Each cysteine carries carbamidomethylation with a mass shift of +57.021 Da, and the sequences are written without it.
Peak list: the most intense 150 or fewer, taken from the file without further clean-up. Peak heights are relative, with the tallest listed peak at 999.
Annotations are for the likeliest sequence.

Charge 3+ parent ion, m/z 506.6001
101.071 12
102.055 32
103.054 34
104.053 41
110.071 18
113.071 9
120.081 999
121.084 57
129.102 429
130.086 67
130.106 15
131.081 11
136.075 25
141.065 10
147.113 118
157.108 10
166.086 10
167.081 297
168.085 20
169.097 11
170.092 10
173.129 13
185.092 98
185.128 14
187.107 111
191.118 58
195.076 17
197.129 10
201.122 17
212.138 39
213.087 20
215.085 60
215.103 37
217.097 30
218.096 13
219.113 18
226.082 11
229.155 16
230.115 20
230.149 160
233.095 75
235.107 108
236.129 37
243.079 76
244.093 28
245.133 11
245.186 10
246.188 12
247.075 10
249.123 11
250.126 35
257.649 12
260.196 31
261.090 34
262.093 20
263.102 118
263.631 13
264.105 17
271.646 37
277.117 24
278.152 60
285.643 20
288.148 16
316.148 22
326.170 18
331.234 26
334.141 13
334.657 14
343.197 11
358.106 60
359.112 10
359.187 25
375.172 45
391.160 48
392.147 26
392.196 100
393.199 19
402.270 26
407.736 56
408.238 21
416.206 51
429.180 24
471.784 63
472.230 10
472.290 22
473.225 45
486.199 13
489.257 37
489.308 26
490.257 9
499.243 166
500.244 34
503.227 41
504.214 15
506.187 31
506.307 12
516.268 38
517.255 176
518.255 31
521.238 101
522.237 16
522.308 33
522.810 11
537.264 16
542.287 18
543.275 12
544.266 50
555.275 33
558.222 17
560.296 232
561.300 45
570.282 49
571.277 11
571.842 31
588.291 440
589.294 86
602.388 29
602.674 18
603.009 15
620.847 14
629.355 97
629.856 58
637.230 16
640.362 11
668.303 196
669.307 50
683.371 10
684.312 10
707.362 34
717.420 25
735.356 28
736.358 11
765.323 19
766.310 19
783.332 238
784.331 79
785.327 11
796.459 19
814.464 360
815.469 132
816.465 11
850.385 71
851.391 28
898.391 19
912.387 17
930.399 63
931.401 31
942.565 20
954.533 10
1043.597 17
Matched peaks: [(102.055, "a1"), (104.053, "imm. M"), (129.102, "y1-H2O"), (130.086, "y1-NH3"), (130.106, "y1-H2O isotope"), (147.113, "y1"), (230.115, "int. SAA"), (233.095, "a2"), (243.079, "b2-H2O"), (260.196, "y2"), (261.090, "b2"), (316.148, "int. DVT"), (326.170, "int. PDL"), (331.234, "y3"), (343.197, "int. LSAA"), (358.106, "b3-H2O"), (359.112, "b3-H2O isotope"), (402.270, "y4"), (407.736, "y8^2"), (408.238, "y8^2 isotope"), (471.784, "y9^2"), (522.308, "y10^2"), (522.810, "y10^2 isotope"), (555.275, "int. PDLSAA"), (558.222, "b5-H2O"), (571.842, "y11^2"), (602.388, "y6"), (620.847, "y12-NH3^2"), (629.355, "y12^2"), (629.856, "y12^2 isotope"), (717.420, "y7"), (796.459, "y8-H2O"), (814.464, "y8"), (815.469, "y8 isotope"), (816.465, "y8 2nd isotope"), (898.391, "b8-H2O"), (942.565, "y9")]
Putative peptide: EMDVTKPDLSAALK
Certainty: near certain, 99%
Modifications: none | Formula: C65H112N16O23S | Theoretical neutral mass: 1516.7807 Da | Error: -1.5 ppm | Bonds covered: 11 of 13 | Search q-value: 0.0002

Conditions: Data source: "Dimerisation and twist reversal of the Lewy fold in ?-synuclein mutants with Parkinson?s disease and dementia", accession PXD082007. The biological material was derived from Homo sapiens. Conditions of this sample: material: brain; extract: sarkosyl-insoluble fraction; method: label-free LC-MS/MS, Q Exactive Plus. The digestion used trypsin. Fragmented by HCD.